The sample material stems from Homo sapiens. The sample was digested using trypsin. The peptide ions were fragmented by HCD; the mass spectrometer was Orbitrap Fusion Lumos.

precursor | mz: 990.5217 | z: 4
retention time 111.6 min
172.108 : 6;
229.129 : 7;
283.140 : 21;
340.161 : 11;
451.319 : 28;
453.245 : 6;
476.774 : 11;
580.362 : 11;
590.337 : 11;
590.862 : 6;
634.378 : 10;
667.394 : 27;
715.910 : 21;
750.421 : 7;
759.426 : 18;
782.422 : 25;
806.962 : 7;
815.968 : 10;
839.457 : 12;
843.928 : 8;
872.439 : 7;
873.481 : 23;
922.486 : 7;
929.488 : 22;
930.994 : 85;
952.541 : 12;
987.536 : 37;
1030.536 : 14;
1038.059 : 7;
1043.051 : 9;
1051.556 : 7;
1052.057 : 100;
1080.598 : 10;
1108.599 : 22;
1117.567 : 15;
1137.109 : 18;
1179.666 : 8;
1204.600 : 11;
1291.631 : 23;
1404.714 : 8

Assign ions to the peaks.
- y1 +K(tmtpro), 451.319
- y2 +E, 580.362
- y3 +S, 667.394
- y4 +D, 782.422
- y5 +F, 929.488
- y6 +T, 1030.536
- y7 +S, 1117.567
- y8 +S, 1204.600
- y9 +S, 1291.631
- y10 +L, 1404.714
- y13^2 +PGQ, 843.928
- y14^2 +G, 872.439
- b5^2, 590.862
- b6^2 +S, 634.378
- b7^2 +Y, 715.910
- b8^2 +S, 759.426
- b9^2 +L, 815.968
- b10^2 +D, 873.481
- b11^2 +D, 930.994
- b12^2 +L, 987.536
- b13^2 +E, 1052.057
- b14^2 +I, 1108.599
- b15^2 +G, 1137.109
- b8-H2O^2, 750.421
- b9-H2O^2, 806.962
- b11-NH3^2, 922.486
- b13-H2O^2, 1043.051
- int(PGQ), 283.140
- int(GPGQ), 340.161

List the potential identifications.
- (tmtpro)-K(tmtpro)ISENSYSLDDLEIGPGQLSSSTFDSEK(tmtpro) - 99%

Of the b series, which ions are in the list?
b5, b6, b7, b8, b9, b10, b11, b12, b13, b14 and b15.